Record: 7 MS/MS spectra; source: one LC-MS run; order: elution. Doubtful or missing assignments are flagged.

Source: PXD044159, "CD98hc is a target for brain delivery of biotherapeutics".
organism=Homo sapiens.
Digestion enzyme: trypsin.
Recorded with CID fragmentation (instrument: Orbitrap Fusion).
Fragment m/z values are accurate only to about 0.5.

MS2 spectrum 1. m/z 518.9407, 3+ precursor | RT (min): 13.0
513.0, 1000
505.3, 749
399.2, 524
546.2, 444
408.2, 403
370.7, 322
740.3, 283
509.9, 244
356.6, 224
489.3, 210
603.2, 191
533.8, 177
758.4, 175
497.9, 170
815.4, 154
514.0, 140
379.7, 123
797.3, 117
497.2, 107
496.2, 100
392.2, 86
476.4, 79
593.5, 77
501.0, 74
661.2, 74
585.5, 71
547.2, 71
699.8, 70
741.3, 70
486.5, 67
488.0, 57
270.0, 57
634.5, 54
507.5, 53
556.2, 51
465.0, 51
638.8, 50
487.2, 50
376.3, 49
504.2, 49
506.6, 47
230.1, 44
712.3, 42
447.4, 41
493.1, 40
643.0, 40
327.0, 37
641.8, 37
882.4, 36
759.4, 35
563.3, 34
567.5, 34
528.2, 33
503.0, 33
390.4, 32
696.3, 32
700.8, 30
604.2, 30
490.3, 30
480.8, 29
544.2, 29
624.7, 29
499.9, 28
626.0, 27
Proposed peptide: [TMT6plex]-GMAGGHGPDGP[Oxidation]K[TMT6plex]
Confidence in the match: medium
Ion assignments:
513.0, 1000 <precursor-H2O(3+)>
505.3, 749 <y8(2+) or b9(2+)>
399.2, 524 <b7(2+)>
546.2, 444 <b4 or y3>
408.2, 403 <y6(2+)>
370.7, 322 <b6(2+)>
740.3, 283 <b6>
509.9, 244 <n/a>
356.6, 224 <n/a>
489.3, 210 <y2>
603.2, 191 <b5>
533.8, 177 <y9(2+) or b10(2+)>
758.4, 175 <y5>
497.9, 170 <n/a>
815.4, 154 <y6>
514.0, 140 <n/a>
379.7, 123 <y5(2+)>
797.3, 117 <b7>
497.2, 107 <n/a>
496.2, 100 <b9-H2O(2+) or y8-H2O(2+)>
392.2, 86 <n/a>
476.4, 79 <n/a>
593.5, 77 <n/a>
501.0, 74 <n/a>
661.2, 74 <n/a>
585.5, 71 <n/a>
547.2, 71 <n/a>
699.8, 70 <n/a>
741.3, 70 <b6 isotope>
486.5, 67 <n/a>
488.0, 57 <n/a>
270.0, 57 <n/a>
634.5, 54 <n/a>
507.5, 53 <n/a>
556.2, 51 <n/a>
465.0, 51 <n/a>
638.8, 50 <n/a>
487.2, 50 <n/a>
376.3, 49 <y1>
504.2, 49 <n/a>
506.6, 47 <n/a>
230.1, 44 <n/a>
712.3, 42 <n/a>
447.4, 41 <n/a>
493.1, 40 <n/a>
643.0, 40 <n/a>
327.0, 37 <n/a>
641.8, 37 <n/a>
882.4, 36 <n/a>
759.4, 35 <y5 isotope>
563.3, 34 <n/a>
567.5, 34 <n/a>
528.2, 33 <n/a>
503.0, 33 <n/a>
390.4, 32 <n/a>
696.3, 32 <n/a>
700.8, 30 <n/a>
604.2, 30 <b5 isotope>
490.3, 30 <y2 isotope>
480.8, 29 <n/a>
544.2, 29 <n/a>
624.7, 29 <n/a>
499.9, 28 <n/a>
626.0, 27 <n/a>

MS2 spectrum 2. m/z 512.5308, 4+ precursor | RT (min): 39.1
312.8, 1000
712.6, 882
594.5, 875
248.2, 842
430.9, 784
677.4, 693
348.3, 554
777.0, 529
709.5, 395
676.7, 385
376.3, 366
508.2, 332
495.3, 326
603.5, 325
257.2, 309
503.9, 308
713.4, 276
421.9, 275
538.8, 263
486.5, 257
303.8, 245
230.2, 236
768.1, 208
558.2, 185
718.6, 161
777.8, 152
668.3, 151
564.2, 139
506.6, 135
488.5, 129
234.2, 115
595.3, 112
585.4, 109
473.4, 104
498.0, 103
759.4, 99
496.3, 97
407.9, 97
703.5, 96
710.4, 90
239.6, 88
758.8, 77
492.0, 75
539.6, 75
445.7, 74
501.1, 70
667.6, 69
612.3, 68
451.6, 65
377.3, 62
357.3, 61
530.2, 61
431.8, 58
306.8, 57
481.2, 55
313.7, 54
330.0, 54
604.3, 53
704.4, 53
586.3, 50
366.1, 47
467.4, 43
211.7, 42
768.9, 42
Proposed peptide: K[TMT6plex]HEAFETDFTVHK[TMT6plex]
Confidence in the match: fairly high
Ion assignments:
312.8, 1000 <b3(2+)>
712.6, 882 <y10(2+)>
594.5, 875 <b8(2+)>
248.2, 842 <b2(2+)>
430.9, 784 <y5(2+)>
677.4, 693 <n/a>
348.3, 554 <b4(2+)>
777.0, 529 <y11(2+)>
709.5, 395 <n/a>
676.7, 385 <y9(2+)>
376.3, 366 <y1>
508.2, 332 <precursor-H2O(4+)>
495.3, 326 <b2>
603.5, 325 <y8(2+)>
257.2, 309 <y2(2+)>
503.9, 308 <n/a>
713.4, 276 <n/a>
421.9, 275 <b5(2+)>
538.8, 263 <y7(2+)>
486.5, 257 <b6(2+)>
303.8, 245 <n/a>
230.2, 236 <n/a>
768.1, 208 <b11(2+) or y11-H2O(2+)>
558.2, 185 <n/a>
718.6, 161 <b10(2+)>
777.8, 152 <n/a>
668.3, 151 <n/a>
564.2, 139 <y12(3+)>
506.6, 135 <n/a>
488.5, 129 <y6(2+)>
234.2, 115 <n/a>
595.3, 112 <n/a>
585.4, 109 <b8-H2O(2+)>
473.4, 104 <n/a>
498.0, 103 <n/a>
759.4, 99 <n/a>
496.3, 97 <b2 isotope>
407.9, 97 <n/a>
703.5, 96 <n/a>
710.4, 90 <n/a>
239.6, 88 <n/a>
758.8, 77 <n/a>
492.0, 75 <n/a>
539.6, 75 <n/a>
445.7, 74 <n/a>
501.1, 70 <n/a>
667.6, 69 <n/a>
612.3, 68 <y3>
451.6, 65 <n/a>
377.3, 62 <y1 isotope>
357.3, 61 <y4(2+)>
530.2, 61 <n/a>
431.8, 58 <n/a>
306.8, 57 <y3(2+)>
481.2, 55 <n/a>
313.7, 54 <n/a>
330.0, 54 <n/a>
604.3, 53 <n/a>
704.4, 53 <n/a>
586.3, 50 <n/a>
366.1, 47 <n/a>
467.4, 43 <a2>
211.7, 42 <n/a>
768.9, 42 <n/a>

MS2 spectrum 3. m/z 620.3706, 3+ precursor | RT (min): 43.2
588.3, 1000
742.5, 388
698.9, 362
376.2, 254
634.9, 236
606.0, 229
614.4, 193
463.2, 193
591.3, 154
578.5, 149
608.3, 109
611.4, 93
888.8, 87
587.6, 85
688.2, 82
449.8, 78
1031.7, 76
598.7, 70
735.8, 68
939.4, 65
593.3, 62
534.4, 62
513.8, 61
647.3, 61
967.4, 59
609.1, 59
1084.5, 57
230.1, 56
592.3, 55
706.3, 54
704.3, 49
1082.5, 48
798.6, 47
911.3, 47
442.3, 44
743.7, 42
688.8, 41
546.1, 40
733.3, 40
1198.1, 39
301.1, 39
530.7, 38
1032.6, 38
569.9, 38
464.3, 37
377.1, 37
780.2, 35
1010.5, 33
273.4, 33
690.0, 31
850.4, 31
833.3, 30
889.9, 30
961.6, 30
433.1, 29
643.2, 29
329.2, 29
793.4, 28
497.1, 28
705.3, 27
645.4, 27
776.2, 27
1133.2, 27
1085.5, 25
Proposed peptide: K[TMT6plex]LEAQVQELQSK[TMT6plex]
Confidence in the match: fairly high
Not ruled out: [TMT6plex]-KLEAQVQELQSK[TMT6plex] (very low)
Ion assignments (top candidate):
588.3, 1000 <n/a>
742.5, 388 <b11(2+)>
698.9, 362 <b10(2+)>
376.2, 254 <y1>
634.9, 236 <b9(2+)>
606.0, 229 <n/a>
614.4, 193 <precursor-H2O(3+)>
463.2, 193 <y2>
591.3, 154 <y3>
578.5, 149 <b8(2+)>
608.3, 109 <n/a>
611.4, 93 <n/a>
888.8, 87 <n/a>
587.6, 85 <n/a>
688.2, 82 <n/a>
449.8, 78 <b6(2+)>
1031.7, 76 <n/a>
598.7, 70 <n/a>
735.8, 68 <n/a>
939.4, 65 <n/a>
593.3, 62 <n/a>
534.4, 62 <n/a>
513.8, 61 <b7(2+)>
647.3, 61 <n/a>
967.4, 59 <n/a>
609.1, 59 <n/a>
1084.5, 57 <n/a>
230.1, 56 <n/a>
592.3, 55 <y3 isotope>
706.3, 54 <n/a>
704.3, 49 <y4>
1082.5, 48 <n/a>
798.6, 47 <n/a>
911.3, 47 <n/a>
442.3, 44 <n/a>
743.7, 42 <n/a>
688.8, 41 <n/a>
546.1, 40 <n/a>
733.3, 40 <n/a>
1198.1, 39 <n/a>
301.1, 39 <n/a>
530.7, 38 <n/a>
1032.6, 38 <n/a>
569.9, 38 <n/a>
464.3, 37 <y2 isotope>
377.1, 37 <y1 isotope>
780.2, 35 <n/a>
1010.5, 33 <n/a>
273.4, 33 <n/a>
690.0, 31 <n/a>
850.4, 31 <n/a>
833.3, 30 <y5>
889.9, 30 <n/a>
961.6, 30 <y6>
433.1, 29 <n/a>
643.2, 29 <n/a>
329.2, 29 <n/a>
793.4, 28 <n/a>
497.1, 28 <n/a>
705.3, 27 <y4 isotope>
645.4, 27 <n/a>
776.2, 27 <n/a>
1133.2, 27 <n/a>
1085.5, 25 <n/a>

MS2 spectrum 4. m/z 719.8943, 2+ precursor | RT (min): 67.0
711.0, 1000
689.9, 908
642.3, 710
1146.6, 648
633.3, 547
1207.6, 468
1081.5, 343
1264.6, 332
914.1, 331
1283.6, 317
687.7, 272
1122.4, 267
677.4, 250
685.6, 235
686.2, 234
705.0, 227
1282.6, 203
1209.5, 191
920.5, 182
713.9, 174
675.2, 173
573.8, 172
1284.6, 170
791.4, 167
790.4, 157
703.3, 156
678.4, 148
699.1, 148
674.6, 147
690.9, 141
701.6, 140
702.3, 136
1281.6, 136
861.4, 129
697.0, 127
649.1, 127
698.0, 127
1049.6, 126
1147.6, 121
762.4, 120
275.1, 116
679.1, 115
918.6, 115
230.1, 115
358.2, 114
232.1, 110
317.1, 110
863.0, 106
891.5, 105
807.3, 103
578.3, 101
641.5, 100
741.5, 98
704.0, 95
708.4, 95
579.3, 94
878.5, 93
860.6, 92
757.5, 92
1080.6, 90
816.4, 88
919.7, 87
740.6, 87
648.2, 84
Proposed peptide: no peptide assigned

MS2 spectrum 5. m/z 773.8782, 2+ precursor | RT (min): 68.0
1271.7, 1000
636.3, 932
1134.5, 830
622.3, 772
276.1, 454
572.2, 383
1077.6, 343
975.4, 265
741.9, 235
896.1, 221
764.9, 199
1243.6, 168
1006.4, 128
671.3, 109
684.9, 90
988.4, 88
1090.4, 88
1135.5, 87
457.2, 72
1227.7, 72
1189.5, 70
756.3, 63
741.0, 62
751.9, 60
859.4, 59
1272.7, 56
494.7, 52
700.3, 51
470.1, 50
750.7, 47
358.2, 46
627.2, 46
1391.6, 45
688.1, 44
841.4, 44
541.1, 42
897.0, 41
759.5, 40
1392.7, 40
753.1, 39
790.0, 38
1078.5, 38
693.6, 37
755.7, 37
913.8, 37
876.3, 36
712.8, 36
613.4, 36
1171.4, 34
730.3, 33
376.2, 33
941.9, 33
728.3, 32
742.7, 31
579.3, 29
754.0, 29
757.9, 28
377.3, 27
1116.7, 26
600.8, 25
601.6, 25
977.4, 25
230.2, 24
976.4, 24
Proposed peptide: [TMT6plex]-QVDVTSFAGHPC[Carbamidomethyl]
Confidence in the match: high
Ion assignments:
1271.7, 1000 <b10>
636.3, 932 <b10(2+)>
1134.5, 830 <b9>
622.3, 772 <n/a>
276.1, 454 <y2>
572.2, 383 <b3>
1077.6, 343 <b8>
975.4, 265 <y9>
741.9, 235 <n/a>
896.1, 221 <n/a>
764.9, 199 <precursor-H2O(2+)>
1243.6, 168 <a10>
1006.4, 128 <b7>
671.3, 109 <b4>
684.9, 90 <b11(2+)>
988.4, 88 <b7-H2O>
1090.4, 88 <y10>
1135.5, 87 <b9 isotope>
457.2, 72 <b2>
1227.7, 72 <n/a>
1189.5, 70 <y11>
756.3, 63 <n/a>
741.0, 62 <n/a>
751.9, 60 <n/a>
859.4, 59 <b6>
1272.7, 56 <b10 isotope>
494.7, 52 <n/a>
700.3, 51 <n/a>
470.1, 50 <y4>
750.7, 47 <n/a>
358.2, 46 <b1>
627.2, 46 <n/a>
1391.6, 45 <n/a>
688.1, 44 <n/a>
841.4, 44 <b6-H2O>
541.1, 42 <y5>
897.0, 41 <n/a>
759.5, 40 <n/a>
1392.7, 40 <n/a>
753.1, 39 <n/a>
790.0, 38 <n/a>
1078.5, 38 <b8 isotope>
693.6, 37 <n/a>
755.7, 37 <n/a>
913.8, 37 <n/a>
876.3, 36 <y8>
712.8, 36 <n/a>
613.4, 36 <n/a>
1171.4, 34 <y11-H2O>
730.3, 33 <n/a>
376.2, 33 <n/a>
941.9, 33 <n/a>
728.3, 32 <n/a>
742.7, 31 <n/a>
579.3, 29 <n/a>
754.0, 29 <n/a>
757.9, 28 <n/a>
377.3, 27 <n/a>
1116.7, 26 <b9-H2O>
600.8, 25 <n/a>
601.6, 25 <n/a>
977.4, 25 <n/a>
230.2, 24 <n/a>
976.4, 24 <y9 isotope>

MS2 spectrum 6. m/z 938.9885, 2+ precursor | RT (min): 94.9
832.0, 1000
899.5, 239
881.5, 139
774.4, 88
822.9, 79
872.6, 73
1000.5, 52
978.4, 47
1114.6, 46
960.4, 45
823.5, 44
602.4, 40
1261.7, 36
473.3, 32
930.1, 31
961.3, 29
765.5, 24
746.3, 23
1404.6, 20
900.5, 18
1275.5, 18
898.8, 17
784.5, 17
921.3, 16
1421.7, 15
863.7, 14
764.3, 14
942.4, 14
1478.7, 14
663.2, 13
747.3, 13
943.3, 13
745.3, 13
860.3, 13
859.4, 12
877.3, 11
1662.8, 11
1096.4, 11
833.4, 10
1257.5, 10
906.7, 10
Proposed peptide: TLPSGC[Carbamidomethyl]FNTPSIEK[TMT6plex]P
Confidence in the match: high
Ion assignments:
832.0, 1000 <y13(2+)>
899.5, 239 <y6>
881.5, 139 <y6-H2O or b14(2+)>
774.4, 88 <y12-H2O(2+)>
822.9, 79 <y13-H2O(2+)>
872.6, 73 <b14-H2O(2+)>
1000.5, 52 <y7>
978.4, 47 <b9>
1114.6, 46 <y8>
960.4, 45 <b9-H2O>
823.5, 44 <n/a>
602.4, 40 <y3>
1261.7, 36 <y9>
473.3, 32 <y2>
930.1, 31 <precursor-H2O(2+)>
961.3, 29 <n/a>
765.5, 24 <n/a>
746.3, 23 <b7-NH3>
1404.6, 20 <n/a>
900.5, 18 <y6 isotope>
1275.5, 18 <b12>
898.8, 17 <n/a>
784.5, 17 <n/a>
921.3, 16 <n/a>
1421.7, 15 <n/a>
863.7, 14 <n/a>
764.3, 14 <n/a>
942.4, 14 <n/a>
1478.7, 14 <n/a>
663.2, 13 <n/a>
747.3, 13 <b7-NH3 isotope>
943.3, 13 <n/a>
745.3, 13 <b7-H2O>
860.3, 13 <n/a>
859.4, 12 <n/a>
877.3, 11 <b8>
1662.8, 11 <n/a>
1096.4, 11 <n/a>
833.4, 10 <n/a>
1257.5, 10 <b12-H2O>
906.7, 10 <n/a>

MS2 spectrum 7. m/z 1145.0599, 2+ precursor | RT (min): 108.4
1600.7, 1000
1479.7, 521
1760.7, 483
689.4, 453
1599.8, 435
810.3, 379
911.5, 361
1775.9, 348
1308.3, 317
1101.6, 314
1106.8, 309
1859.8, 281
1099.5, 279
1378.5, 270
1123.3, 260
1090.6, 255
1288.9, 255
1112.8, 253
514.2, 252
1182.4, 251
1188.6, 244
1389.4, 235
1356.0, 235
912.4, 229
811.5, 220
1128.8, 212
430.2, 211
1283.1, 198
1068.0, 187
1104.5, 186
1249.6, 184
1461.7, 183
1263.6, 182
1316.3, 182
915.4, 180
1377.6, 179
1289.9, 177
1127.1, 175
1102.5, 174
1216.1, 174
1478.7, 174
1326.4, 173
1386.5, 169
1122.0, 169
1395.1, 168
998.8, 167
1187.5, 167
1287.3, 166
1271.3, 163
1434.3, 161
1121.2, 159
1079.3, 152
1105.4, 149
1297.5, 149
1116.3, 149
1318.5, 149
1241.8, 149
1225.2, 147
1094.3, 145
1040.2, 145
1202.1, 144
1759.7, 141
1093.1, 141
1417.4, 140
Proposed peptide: [TMT6plex]-AEVC[Carbamidomethyl]PWEFETPAQPNAGR isolated at M+1
Confidence in the match: high
Ion assignments:
1600.7, 1000 <n/a>
1479.7, 521 <n/a>
1760.7, 483 <n/a>
689.4, 453 <b4>
1599.8, 435 <y14>
810.3, 379 <y8>
911.5, 361 <y9>
1775.9, 348 <n/a>
1308.3, 317 <n/a>
1101.6, 314 <b7>
1106.8, 309 <n/a>
1859.8, 281 <n/a>
1099.5, 279 <n/a>
1378.5, 270 <n/a>
1123.3, 260 <n/a>
1090.6, 255 <n/a>
1288.9, 255 <n/a>
1112.8, 253 <n/a>
514.2, 252 <y5>
1182.4, 251 <n/a>
1188.6, 244 <n/a>
1389.4, 235 <n/a>
1356.0, 235 <n/a>
912.4, 229 <y9 isotope>
811.5, 220 <y8 isotope>
1128.8, 212 <n/a>
430.2, 211 <b2>
1283.1, 198 <n/a>
1068.0, 187 <n/a>
1104.5, 186 <n/a>
1249.6, 184 <n/a>
1461.7, 183 <n/a>
1263.6, 182 <n/a>
1316.3, 182 <n/a>
915.4, 180 <n/a>
1377.6, 179 <b9>
1289.9, 177 <n/a>
1127.1, 175 <n/a>
1102.5, 174 <b7 isotope>
1216.1, 174 <n/a>
1478.7, 174 <b10>
1326.4, 173 <n/a>
1386.5, 169 <n/a>
1122.0, 169 <n/a>
1395.1, 168 <n/a>
998.8, 167 <n/a>
1187.5, 167 <y11>
1287.3, 166 <n/a>
1271.3, 163 <n/a>
1434.3, 161 <n/a>
1121.2, 159 <n/a>
1079.3, 152 <n/a>
1105.4, 149 <n/a>
1297.5, 149 <n/a>
1116.3, 149 <n/a>
1318.5, 149 <n/a>
1241.8, 149 <n/a>
1225.2, 147 <n/a>
1094.3, 145 <n/a>
1040.2, 145 <n/a>
1202.1, 144 <n/a>
1759.7, 141 <y15>
1093.1, 141 <n/a>
1417.4, 140 <n/a>